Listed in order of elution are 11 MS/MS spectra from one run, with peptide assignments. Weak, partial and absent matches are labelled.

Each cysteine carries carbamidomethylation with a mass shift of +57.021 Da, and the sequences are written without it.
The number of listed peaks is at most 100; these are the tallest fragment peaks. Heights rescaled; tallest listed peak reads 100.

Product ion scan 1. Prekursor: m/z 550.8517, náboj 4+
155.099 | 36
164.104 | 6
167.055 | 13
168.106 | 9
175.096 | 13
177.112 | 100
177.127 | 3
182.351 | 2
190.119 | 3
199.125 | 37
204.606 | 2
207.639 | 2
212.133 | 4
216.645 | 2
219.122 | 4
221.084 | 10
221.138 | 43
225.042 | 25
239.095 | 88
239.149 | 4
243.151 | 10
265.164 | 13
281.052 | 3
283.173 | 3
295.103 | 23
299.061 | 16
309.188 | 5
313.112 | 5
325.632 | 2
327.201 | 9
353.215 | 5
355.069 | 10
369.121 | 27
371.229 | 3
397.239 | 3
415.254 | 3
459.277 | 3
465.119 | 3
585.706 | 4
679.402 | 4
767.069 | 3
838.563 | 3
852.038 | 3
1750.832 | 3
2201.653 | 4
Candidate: no peptide assigned

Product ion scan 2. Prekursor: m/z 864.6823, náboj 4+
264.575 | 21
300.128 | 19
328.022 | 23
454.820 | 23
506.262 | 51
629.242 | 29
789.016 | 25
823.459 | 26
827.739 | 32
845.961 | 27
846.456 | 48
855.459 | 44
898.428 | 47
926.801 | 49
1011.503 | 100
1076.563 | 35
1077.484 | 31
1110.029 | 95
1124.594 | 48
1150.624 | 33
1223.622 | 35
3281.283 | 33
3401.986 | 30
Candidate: LKEDPEWILIADDECLEKLDQVDWLELK
Probability: 0.40
Also possible: LKEDPEWLLIADDECLEKLDQVDWLELK (prob. 0.20)
The sequence fits with Ile and with Leu.
Peak annotations, taking the likeliest candidate: [(506.262, "b8^2"), (898.428, "b7"), (1011.503, "b8"), (1110.029, "y18^2"), (1124.594, "b9")]

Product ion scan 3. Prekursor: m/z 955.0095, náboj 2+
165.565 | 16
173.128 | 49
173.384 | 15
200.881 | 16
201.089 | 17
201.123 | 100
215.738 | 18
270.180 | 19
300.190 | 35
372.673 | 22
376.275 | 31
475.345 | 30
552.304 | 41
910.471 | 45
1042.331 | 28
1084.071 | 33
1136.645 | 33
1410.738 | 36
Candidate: SIVAESGELIMQVLYEK
Probability: 0.90
Chemical formula: C85H141N19O28S
Precursor mass error: +6.8 ppm
Share of listed intensity explained: 55%
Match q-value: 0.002
Peak annotations: [(173.128, "a2"), (201.089, "int. AE"), (201.123, "b2"), (300.190, "b3"), (552.304, "y4"), (910.471, "y7"), (1136.645, "y9")]

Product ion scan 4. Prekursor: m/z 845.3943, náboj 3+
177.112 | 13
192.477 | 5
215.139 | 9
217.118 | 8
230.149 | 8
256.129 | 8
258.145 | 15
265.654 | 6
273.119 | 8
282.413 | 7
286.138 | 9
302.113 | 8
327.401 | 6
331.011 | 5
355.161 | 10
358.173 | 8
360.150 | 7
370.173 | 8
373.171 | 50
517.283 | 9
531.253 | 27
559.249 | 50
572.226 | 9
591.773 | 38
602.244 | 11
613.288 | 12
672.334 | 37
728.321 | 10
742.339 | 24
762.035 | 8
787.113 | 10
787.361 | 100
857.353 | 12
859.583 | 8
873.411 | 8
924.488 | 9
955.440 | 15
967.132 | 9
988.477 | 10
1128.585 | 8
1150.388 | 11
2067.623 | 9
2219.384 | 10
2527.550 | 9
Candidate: not identified

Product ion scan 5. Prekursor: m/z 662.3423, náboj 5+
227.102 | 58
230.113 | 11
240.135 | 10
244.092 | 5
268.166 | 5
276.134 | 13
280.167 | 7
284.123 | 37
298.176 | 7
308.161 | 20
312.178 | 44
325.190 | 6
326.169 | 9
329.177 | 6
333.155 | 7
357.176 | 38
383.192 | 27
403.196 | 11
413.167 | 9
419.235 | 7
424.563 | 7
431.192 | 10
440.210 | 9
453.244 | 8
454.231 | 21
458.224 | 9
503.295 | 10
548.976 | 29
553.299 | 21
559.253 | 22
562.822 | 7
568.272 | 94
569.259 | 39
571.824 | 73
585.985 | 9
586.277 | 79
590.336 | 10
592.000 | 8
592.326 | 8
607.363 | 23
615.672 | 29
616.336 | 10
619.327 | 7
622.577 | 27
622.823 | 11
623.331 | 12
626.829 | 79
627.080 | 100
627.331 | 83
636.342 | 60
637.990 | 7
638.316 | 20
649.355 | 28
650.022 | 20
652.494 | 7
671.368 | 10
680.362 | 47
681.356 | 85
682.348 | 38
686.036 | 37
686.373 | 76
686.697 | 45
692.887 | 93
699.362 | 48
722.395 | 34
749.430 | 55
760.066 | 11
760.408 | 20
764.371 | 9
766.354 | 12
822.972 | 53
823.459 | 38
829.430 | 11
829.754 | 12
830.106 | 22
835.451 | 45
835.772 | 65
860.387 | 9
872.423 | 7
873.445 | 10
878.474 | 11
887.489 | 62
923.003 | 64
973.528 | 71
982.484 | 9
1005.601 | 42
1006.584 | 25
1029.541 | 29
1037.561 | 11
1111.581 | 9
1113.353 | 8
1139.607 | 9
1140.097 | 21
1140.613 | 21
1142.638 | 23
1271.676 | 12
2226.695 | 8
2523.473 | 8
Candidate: no reliable match

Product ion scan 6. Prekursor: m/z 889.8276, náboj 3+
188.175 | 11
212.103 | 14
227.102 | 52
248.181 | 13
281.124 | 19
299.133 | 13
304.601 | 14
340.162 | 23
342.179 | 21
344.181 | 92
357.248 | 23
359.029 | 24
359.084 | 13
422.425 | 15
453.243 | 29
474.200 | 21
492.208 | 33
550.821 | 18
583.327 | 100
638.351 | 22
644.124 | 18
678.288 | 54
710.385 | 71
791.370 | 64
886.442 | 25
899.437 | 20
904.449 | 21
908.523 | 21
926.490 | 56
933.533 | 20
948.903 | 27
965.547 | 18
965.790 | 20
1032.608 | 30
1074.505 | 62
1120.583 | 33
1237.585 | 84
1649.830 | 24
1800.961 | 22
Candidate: unidentified

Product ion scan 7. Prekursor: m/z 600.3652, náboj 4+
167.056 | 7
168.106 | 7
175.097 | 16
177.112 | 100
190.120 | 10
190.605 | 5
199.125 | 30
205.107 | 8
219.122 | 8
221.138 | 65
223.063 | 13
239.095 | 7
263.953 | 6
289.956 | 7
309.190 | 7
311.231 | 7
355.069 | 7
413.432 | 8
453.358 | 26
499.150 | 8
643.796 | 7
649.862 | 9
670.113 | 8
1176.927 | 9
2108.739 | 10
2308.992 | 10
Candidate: unidentified

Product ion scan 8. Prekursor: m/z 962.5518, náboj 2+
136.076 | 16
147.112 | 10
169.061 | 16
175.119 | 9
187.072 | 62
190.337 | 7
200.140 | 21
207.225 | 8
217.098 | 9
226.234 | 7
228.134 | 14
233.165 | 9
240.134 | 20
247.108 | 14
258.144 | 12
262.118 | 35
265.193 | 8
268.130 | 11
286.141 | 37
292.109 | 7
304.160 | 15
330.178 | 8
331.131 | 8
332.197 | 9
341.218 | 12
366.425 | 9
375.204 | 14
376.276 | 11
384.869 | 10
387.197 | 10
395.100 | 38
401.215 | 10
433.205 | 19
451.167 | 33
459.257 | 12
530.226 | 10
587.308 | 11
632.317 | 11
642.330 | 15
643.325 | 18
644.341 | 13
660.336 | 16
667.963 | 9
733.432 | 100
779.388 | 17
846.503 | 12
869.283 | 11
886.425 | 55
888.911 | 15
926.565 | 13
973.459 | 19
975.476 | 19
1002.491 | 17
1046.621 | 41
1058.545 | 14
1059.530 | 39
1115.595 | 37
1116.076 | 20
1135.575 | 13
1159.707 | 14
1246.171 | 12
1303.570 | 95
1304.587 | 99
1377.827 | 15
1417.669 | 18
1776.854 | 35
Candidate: LFGTQFALSLIPLGGYVK
Probability: 0.90
Chemical formula: C94H146N20O23
Precursor mass error: +1.1 ppm
Share of listed intensity explained: 16%
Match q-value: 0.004
Peak annotations: [(136.076, "Y immonium"), (147.112, "y1"), (233.165, "a2"), (401.215, "b4-18"), (733.432, "y7"), (846.503, "y8"), (1046.621, "y10"), (1159.707, "y11"), (1377.827, "y13")]

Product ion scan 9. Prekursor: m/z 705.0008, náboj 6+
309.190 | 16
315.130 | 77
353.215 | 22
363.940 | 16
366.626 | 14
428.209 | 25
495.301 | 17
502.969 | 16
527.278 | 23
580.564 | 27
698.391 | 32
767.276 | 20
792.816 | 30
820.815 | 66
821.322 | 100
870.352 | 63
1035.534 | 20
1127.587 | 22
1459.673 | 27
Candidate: none found

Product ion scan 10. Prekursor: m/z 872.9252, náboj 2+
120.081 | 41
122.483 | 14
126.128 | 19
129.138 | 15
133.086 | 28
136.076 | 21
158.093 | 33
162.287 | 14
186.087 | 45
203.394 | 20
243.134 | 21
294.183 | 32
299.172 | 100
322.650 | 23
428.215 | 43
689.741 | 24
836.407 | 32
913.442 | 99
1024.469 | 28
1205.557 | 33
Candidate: NALELYQDFIEDFK
Probability: 0.85
Chemical formula: C81H117N17O26
Precursor mass error: +0.2 ppm
Share of listed intensity explained: 68%
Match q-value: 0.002
Peak annotations: [(120.081, "F immonium"), (136.076, "Y immonium"), (158.093, "a2"), (186.087, "b2"), (243.134, "int. LE"), (294.183, "y2"), (299.172, "b3"), (428.215, "b4"), (913.442, "y7"), (1024.469, "y8-17")]

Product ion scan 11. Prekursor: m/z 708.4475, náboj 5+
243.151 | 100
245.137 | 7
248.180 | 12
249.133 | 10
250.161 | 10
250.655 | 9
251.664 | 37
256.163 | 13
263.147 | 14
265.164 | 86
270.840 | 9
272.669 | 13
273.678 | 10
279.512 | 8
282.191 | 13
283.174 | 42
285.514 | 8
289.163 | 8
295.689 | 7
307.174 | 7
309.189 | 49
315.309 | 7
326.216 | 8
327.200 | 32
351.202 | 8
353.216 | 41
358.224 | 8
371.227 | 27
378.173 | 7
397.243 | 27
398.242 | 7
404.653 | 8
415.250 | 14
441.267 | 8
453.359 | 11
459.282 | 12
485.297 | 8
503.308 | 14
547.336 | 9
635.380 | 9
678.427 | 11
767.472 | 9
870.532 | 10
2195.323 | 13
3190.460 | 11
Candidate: unidentified

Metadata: The sample: organism: Helicobacter pylori. Digestion was done with trypsin.